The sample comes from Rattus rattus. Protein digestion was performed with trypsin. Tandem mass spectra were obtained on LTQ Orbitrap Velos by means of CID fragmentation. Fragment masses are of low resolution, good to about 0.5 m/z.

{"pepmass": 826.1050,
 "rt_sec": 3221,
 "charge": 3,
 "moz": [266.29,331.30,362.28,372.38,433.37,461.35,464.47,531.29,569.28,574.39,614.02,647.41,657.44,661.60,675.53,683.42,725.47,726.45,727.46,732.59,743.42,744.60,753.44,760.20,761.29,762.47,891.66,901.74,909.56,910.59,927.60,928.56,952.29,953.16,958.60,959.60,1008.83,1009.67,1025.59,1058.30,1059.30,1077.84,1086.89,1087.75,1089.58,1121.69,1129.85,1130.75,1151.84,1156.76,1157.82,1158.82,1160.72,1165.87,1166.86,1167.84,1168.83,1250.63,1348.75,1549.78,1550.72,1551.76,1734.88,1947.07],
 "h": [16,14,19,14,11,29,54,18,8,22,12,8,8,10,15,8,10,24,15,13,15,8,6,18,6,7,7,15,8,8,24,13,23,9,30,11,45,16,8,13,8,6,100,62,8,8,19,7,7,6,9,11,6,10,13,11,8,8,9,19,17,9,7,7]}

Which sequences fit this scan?
[iTRAQ8plex]-GVLTGPEYEALDALPDAERR, very strong

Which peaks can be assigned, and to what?
y2 = 331.30, y4 = 531.29, y4++ = 266.29, y6 = 743.42, y6++ = 372.38, y8 = 927.60, y8++ = 464.47, y11++ = 614.02, y13++ = 760.20, y16++ = 901.74, y17++ = 952.29, y18++ = 1008.83, y19++ = 1058.30, b1 = 362.28, b2 = 461.35, b3 = 574.39, b4 = 675.53, b5 = 732.59, b7 = 958.60, b8 = 1121.69, b9 = 1250.63, b10++ = 661.60, b12 = 1549.78, b19++ = 1151.84, y6-H2O = 725.47, y6-NH3 = 726.45, y8-H2O = 909.56, y8-NH3 = 910.59, y9-NH3 = 1025.59, y10-H2O++ = 569.28, b4-H2O = 657.44, a2 = 433.37, y6 M+1 = 744.60, y8 M+1 = 928.56, b7 M+1 = 959.60, b12 M+1 = 1550.72

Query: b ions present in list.
b1, b2, b3, b4, b5, b7, b8, b9, b10, b12 and b19.